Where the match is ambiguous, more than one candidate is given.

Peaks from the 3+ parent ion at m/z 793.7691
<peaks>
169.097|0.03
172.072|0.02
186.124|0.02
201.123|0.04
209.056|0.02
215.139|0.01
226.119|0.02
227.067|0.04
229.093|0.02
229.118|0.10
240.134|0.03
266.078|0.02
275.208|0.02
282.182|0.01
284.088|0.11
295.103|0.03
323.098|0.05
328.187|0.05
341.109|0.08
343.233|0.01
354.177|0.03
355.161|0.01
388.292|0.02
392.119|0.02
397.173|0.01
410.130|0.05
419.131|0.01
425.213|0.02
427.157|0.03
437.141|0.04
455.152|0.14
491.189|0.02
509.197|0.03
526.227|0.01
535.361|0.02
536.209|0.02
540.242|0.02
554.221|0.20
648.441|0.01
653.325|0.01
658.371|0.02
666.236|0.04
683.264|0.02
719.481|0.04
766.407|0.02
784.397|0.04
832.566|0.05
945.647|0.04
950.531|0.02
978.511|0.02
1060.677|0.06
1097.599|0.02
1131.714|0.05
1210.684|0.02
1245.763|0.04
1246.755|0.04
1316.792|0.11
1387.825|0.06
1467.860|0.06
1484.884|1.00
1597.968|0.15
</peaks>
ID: EN(-17.03)GGNVEVIPAANADILALFLKK 0.75 or something unlisted 0.25
Neutral mass: 2378.285 Da
Assigned peaks:
- 169.097: int(PA)
- 172.072: int(GN)
- 201.123: int(VE-CO)
- 209.056: b2-H2O
- 227.067: b2
- 229.093: int(GGN)
- 229.118: int(VE)
- 240.134: int(PAA)
- 266.078: b3-H2O
- 275.208: y2
- 282.182: int(IPA)
- 284.088: b3
- 323.098: b4-H2O
- 328.187: int(VEV)
- 341.109: b4
- 354.177: int(PAAN)
- 388.292: y3
- 425.213: int(PAANA)
- 427.157: a5
- 437.141: b5-H2O
- 455.152: b5
- 526.227: a6
- 535.361: y4
- 536.209: b6-H2O
- 540.242: int(PAANAD)
- 554.221: b6
- 648.441: y5
- 666.236: b7-NH3
- 683.264: b7
- 719.481: y6
- 832.566: y7
- 945.647: y8
- 1060.677: y9
- 1131.714: y10
- 1245.763: y11
- 1316.792: y12
- 1387.825: y13
- 1467.860: y14-NH3
- 1484.884: y14
- 1597.968: y15

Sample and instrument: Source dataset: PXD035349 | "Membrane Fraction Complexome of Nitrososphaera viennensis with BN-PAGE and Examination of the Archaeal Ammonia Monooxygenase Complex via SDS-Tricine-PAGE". Biological source: Nitrososphaera viennensis EN76. Sample details: strain: EN76; material: membrane fraction; medium: freshwater medium with ammonium chloride and pyruvate; setting: continuous bioreactor culture; extract: n-dodecyl-beta-D-maltoside solubilised membrane proteins, gel bands. Digest: trypsin. Spectrometer: Q Exactive HF. These are deconvoluted peaks, so an ion of higher charge, the precursor included, can appear at its 1+ m/z.